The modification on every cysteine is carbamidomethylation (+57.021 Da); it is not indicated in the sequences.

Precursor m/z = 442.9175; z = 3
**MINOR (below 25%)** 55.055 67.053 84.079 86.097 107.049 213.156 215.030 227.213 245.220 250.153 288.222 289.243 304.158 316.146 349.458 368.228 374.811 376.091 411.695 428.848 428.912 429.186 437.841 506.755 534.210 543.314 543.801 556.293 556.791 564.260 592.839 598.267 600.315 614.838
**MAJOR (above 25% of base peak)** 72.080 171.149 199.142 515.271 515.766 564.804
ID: no peptide assigned
Neutral mass: 1325.731 Da

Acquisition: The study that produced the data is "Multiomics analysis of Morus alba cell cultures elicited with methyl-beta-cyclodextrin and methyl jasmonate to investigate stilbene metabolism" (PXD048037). Derived from Morus alba. The sample: material: suspension culture cells; extract: total protein, phenol extraction, tryptic digest. Protease used: trypsin. The instrument was 6550 iFunnel Q-TOF LC/MS, and the fragmentation method was CID.